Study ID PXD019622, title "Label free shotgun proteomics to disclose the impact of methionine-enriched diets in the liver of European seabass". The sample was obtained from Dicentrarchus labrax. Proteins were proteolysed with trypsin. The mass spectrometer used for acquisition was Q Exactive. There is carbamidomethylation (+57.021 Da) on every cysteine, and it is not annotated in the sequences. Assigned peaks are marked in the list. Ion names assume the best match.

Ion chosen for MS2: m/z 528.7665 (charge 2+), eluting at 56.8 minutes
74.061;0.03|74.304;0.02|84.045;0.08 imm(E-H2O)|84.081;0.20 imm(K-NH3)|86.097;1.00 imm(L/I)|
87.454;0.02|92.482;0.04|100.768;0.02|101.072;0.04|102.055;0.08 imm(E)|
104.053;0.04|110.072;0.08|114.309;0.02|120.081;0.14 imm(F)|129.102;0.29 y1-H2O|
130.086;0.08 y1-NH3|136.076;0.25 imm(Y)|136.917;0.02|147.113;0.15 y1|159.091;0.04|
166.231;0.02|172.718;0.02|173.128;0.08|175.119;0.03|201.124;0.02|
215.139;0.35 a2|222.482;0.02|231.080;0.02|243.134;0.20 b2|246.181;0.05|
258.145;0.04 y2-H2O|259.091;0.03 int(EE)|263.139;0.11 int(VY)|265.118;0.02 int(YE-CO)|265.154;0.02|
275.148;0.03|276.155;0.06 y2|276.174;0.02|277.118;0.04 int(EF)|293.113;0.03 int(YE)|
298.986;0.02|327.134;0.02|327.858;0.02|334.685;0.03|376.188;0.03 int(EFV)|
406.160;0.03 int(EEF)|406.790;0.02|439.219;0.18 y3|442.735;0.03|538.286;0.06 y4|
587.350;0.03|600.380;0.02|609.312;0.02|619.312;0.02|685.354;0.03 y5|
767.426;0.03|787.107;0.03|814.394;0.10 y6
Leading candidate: LEEFVYEK - firm, 99%
Modifications: none | Share of listed intensity explained: 78% | Backbone bonds with an ion: 6 of 7 | Residues the ladder does not order: L1-E2